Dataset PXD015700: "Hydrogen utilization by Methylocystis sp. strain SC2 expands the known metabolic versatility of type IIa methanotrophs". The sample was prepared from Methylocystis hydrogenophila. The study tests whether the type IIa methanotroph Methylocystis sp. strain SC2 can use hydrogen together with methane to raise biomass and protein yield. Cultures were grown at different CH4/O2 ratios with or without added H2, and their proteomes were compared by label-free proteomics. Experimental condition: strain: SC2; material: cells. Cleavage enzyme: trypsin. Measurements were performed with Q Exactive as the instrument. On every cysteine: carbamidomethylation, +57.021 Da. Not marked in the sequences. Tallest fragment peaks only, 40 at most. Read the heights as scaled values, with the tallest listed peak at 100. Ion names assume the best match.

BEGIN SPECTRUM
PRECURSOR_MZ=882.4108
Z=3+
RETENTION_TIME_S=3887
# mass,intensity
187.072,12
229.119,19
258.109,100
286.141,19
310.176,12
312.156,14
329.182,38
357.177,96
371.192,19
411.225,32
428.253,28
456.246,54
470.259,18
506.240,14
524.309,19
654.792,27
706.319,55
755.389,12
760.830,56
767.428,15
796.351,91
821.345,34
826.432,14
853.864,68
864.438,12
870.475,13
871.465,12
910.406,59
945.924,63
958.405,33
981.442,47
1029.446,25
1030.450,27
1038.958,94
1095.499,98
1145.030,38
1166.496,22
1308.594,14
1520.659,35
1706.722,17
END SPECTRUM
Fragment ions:
506.240,y4
706.319,y6 +AE
821.345,y7 +D
958.405,y8 +H
1029.446,y9 +A
1166.496,y10 +H
654.792,y12 2+ +AA
1520.659,y14 +PD
760.830,y14 2+
796.351,y15 2+ +A
1706.722,y16 +D
853.864,y16 2+
910.406,y17 2+ +I
945.924,y18 2+ +A
981.442,y19 2+ +A
1038.958,y20 2+ +D
1095.499,y21 2+ +I
1145.030,y22 2+ +V
258.109,b3 +AGE
357.177,b4 +V
456.246,b5 +V
755.389,b8 +IDA
826.432,b9 +A
1030.450,y20-NH3 2+
329.182,a4
428.253,a5
187.072,internal GE
229.119,internal EV
286.141,internal GEV
371.192,internal IDAA
Candidates, best first:
#1 AGEVVIDAAIDAPDAAHAHDAEAMER (99%)
Modified residues: none
Formula: C110H173N33O41S
Theoretical neutral mass: 2644.2187 Da
Intensity explained: 89%
Cleavages seen: 17 of 25
Order not fixed by the main ion series: A1-E3, P13-D14, A21-E22, A23-R26